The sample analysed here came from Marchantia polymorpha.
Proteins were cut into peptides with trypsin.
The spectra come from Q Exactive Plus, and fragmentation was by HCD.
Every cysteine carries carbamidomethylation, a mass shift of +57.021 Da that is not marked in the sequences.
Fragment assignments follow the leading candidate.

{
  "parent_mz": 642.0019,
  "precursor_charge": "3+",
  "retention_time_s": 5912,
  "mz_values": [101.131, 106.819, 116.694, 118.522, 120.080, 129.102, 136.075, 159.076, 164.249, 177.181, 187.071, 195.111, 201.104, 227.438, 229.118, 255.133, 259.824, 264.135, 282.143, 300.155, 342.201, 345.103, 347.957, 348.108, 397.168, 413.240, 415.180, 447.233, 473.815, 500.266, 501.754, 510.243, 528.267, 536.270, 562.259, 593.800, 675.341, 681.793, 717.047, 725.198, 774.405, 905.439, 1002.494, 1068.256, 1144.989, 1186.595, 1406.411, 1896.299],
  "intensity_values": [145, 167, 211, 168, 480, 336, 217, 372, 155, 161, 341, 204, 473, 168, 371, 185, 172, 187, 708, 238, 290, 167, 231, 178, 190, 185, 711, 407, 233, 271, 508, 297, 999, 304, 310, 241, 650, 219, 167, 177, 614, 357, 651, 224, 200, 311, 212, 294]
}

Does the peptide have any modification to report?
Yes, the following: deamidation on N1.

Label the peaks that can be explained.
y1-H2O 129.102, a2 159.076, b2 187.071, internal-PP 195.111, internal-LD 229.118, b3-H2O 282.143, b3 300.155, internal-LDL 342.201, b4-H2O 397.168, internal-ALDL 413.240, b4 415.180, y3 447.233, a5 500.266, y8²⁺ 501.754, b5-H2O 510.243, b5 528.267, y9-H2O²⁺ 536.270, y4 562.259, y10²⁺ 593.800, y5 675.341, y6 774.405, y7 905.439, y8 1002.494, y10 1186.595

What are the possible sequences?
N[Deamidated]ALDLLPPSPMVLDNWK (confidence 98%)

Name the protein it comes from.
Uncharacterized protein (AXG93_1231s1040, A0A176VRN6), residues 305 to 321; number of other genes with the same peptide: 1.

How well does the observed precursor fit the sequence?
The calculated m/z is 642.0010, so the error is +1.4 ppm.

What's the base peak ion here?
m/z 528.267: b5, the first 5 residues (NALDL), charge 1+.

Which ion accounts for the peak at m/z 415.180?
The peak at m/z 415.180 is b4: the first 4 residues (NALD), charge 1+.